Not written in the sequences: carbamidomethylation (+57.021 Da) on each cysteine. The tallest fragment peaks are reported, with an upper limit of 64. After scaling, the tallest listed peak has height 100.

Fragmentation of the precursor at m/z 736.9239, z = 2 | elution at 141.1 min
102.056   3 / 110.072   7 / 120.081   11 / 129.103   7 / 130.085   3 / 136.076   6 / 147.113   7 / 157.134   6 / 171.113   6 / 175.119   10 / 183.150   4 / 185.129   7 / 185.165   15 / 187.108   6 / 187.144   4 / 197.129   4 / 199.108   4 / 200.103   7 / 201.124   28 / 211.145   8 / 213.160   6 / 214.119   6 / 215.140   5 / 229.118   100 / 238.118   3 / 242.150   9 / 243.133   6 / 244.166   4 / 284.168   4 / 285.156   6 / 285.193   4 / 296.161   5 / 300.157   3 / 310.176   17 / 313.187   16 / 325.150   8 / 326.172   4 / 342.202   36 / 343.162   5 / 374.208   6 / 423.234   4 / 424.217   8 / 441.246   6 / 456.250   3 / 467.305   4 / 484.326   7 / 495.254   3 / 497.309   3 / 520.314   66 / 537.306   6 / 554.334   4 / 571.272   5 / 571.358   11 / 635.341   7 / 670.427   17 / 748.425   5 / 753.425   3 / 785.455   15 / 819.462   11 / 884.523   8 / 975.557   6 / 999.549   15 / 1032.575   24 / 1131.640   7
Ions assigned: {"102.06": "E immonium", "129.10": "y1-H2O+", "130.09": "y1-NH3+", "136.08": "Y immonium", "147.11": "y1+", "157.13": "internal AL-CO", "171.11": "internal VA", "183.15": "internal PL-CO", "185.13": "internal AL", "185.17": "internal LV-CO", "201.12": "a2+", "211.15": "internal PL", "213.16": "internal LV", "214.12": "internal VGG", "215.14": "internal EL-CO", "229.12": "b2+", "243.13": "internal EL", "285.16": "internal GGVA", "300.16": "internal ALD", "310.18": "y2+", "313.19": "internal VGGV", "326.17": "internal LDP", "342.20": "b3+", "374.21": "internal PLY", "520.31": "y4+", "537.31": "b6-H2O+", "635.34": "y5+", "748.43": "y6+", "819.46": "y7+", "975.56": "y9+", "1032.58": "y10+", "1131.64": "y11+"}
Assignment: VELVGGVALDPLYK 99%
Formula: C69H113N15O20
Theoretical neutral mass: 1471.8286 Da
Intensity explained: 68%
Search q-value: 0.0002
Protein match: Single-stranded DNA-binding protein, mitochondrial (mtss-1, P34496)
Protein positions: 57-70
Protein's organism: Caenorhabditis elegans
Measured neutral mass: 1471.833 Da

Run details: The study covers Caenorhabditis elegans and Homo sapiens. The digestion used trypsin. Setup: Q Exactive HF, HCD.